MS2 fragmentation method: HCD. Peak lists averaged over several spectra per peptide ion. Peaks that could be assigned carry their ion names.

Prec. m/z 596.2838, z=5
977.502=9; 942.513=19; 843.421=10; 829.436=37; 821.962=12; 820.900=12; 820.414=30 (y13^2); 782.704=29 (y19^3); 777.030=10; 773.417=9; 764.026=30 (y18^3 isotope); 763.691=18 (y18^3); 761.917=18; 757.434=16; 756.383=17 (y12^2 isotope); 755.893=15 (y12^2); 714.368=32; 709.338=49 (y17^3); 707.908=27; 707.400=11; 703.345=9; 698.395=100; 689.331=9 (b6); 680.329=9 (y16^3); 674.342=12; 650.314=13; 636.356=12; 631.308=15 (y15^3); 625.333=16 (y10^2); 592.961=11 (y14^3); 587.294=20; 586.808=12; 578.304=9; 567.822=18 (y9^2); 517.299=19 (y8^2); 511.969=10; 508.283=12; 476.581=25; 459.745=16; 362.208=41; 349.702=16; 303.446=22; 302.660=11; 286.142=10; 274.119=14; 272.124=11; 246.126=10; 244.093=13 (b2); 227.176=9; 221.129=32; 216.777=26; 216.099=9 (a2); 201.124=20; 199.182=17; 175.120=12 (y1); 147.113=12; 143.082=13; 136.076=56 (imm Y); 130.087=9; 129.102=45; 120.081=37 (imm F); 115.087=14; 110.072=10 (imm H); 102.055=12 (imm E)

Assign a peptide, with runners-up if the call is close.
#1 NEKM[+15.9949]IGYSFDHEFNDTFTVRQNLR 0.99

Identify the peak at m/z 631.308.
The ion at m/z 631.308 is y15^3, corresponding to the last 15 residues (DHEFNDTFTVRQNLR), charge 3+.

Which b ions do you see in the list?
b2 and b6.